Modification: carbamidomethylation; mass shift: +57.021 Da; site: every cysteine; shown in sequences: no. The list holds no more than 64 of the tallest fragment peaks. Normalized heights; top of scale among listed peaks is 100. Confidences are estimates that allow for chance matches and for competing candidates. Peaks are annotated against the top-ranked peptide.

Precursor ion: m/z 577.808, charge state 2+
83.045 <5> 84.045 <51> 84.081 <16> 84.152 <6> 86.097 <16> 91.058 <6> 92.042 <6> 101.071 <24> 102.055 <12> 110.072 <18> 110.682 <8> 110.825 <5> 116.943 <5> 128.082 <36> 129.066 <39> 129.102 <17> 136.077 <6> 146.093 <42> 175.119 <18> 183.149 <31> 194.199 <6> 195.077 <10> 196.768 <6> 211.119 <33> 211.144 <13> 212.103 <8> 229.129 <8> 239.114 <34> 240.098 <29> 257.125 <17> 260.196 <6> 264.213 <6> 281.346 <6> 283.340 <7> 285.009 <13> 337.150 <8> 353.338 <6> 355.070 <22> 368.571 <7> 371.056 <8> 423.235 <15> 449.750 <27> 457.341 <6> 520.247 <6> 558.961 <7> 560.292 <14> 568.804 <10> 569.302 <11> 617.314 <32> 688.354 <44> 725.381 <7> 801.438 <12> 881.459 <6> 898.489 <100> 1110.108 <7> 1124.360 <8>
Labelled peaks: y1 +R 175.119 | y3 +TF 423.235 | y4 +H 560.292 | y5 +G 617.314 | y6 +A 688.354 | y7 +L 801.438 | y8 +P 898.489 | y8^2 449.750 | b2 +QQ 257.125 | y8-NH3 881.459 | b2-H2O 239.114 | b2-NH3 240.098 | b3-NH3 337.150 | a1 101.071 | a2 229.129 | p-H2O^2 568.804 | int(AG) 129.066 | int(PL-CO) 183.149 | int(PL) 211.144 | imm Q-NH3 84.045 | imm L/I 86.097 | imm H 110.072 | p-H2O^2+i 569.302
Top candidate: QQPLAGHTFR (99%)
Matched intensity: 62%
Backbone bonds with an ion: 7 of 9
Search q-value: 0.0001
Protein match: Regucalcin (rgn, A0A8P4GAU6)
Taxon: Dicentrarchus labrax
Observed mass: 1153.601 Da

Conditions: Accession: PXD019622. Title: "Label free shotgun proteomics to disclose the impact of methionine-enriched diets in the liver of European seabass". Species sampled: Dicentrarchus labrax. Conditions of this sample: material: liver; time: 85 days of feeding. Digestion: trypsin. Tandem mass spectra were obtained on Q Exactive.